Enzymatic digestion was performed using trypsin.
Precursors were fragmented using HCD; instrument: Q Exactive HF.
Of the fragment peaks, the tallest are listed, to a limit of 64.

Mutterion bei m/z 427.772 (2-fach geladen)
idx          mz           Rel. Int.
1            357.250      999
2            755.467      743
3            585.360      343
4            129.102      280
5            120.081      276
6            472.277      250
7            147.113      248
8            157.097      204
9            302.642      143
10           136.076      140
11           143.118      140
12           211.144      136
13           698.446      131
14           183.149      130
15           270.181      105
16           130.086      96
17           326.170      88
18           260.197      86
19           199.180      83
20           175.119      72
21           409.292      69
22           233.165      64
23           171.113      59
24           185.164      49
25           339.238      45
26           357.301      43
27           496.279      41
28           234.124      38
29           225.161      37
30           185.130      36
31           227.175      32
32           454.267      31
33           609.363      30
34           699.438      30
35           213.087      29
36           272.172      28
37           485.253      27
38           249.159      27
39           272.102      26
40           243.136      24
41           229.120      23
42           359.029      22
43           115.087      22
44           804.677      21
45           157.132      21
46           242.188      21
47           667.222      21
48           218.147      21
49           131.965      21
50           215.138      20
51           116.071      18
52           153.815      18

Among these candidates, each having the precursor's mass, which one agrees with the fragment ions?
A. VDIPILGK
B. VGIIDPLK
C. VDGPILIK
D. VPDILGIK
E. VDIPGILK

Candidate B: VGIIDPLK. Matching b and y ions: 2 for A, 9 for B, 3 for C, 3 for D and 3 for E.

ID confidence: very strong
Labelled peaks:
129.102,a2
130.086,y1-NH3
143.118,internal-GI-CO
147.113,y1
157.097,b2
171.113,internal-GI
183.149,internal-PL-CO
199.180,internal-II-CO
211.144,internal-PL
213.087,internal-DP
227.175,internal-II
229.120,internal-ID
242.188,a3
260.197,y2
270.181,b3
326.170,internal-IDP
339.238,y3-H2O
357.250,y3
454.267,y4-H2O
472.277,y4
585.360,y5
698.446,y6
755.467,y7